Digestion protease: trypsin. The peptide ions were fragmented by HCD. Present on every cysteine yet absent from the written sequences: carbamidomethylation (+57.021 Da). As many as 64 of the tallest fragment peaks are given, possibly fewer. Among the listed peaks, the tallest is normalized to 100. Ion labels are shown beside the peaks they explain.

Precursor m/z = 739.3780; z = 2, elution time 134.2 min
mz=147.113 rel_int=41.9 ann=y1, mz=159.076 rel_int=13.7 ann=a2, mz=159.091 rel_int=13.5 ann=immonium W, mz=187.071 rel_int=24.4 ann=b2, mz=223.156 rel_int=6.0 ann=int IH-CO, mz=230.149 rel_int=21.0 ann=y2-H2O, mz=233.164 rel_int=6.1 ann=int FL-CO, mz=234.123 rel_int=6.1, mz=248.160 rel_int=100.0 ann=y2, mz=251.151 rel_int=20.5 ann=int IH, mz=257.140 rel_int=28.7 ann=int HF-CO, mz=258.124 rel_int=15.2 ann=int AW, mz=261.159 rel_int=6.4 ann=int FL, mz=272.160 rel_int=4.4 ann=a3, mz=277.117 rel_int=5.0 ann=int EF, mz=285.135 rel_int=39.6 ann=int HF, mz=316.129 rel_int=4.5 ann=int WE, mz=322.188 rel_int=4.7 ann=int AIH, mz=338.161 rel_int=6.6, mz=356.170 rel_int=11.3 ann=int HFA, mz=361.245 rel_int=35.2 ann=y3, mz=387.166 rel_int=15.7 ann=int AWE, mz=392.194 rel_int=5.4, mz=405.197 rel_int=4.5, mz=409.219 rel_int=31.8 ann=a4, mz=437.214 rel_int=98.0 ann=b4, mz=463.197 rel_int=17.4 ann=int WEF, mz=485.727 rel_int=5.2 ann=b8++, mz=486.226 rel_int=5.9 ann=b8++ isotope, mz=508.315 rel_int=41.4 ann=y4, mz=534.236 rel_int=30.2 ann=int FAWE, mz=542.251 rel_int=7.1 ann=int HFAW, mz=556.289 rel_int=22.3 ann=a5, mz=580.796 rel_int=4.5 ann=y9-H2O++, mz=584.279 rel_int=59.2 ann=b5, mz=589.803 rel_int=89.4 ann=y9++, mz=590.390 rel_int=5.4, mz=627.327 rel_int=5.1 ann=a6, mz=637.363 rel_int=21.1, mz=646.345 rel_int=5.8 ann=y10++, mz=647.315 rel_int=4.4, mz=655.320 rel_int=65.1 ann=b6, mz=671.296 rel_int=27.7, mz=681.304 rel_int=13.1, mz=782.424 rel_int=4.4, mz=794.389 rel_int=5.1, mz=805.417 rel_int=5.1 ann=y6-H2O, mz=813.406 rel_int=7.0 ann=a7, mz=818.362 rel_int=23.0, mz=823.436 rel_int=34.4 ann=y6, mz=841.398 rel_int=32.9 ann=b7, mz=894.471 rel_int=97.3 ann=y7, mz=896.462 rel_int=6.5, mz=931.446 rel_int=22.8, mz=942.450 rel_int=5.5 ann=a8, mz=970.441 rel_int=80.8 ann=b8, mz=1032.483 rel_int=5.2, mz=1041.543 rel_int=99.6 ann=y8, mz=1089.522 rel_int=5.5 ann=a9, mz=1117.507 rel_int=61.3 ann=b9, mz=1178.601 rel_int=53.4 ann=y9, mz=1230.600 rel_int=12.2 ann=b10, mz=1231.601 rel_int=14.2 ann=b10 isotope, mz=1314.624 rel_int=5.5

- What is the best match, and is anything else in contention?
  DAIHFAWEFLTK
Reliability: secure
Alternatives: none

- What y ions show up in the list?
  y1, y2, y3, y4, y6, y7, y8, y9 and y10.

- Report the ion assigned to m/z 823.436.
  That's y6 at m/z 823.436, in other words the last 6 residues (WEFLTK), charge 1+.

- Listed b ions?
  b2, b4, b5, b6, b7, b8, b9 and b10.

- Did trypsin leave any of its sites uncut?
  No missed sites.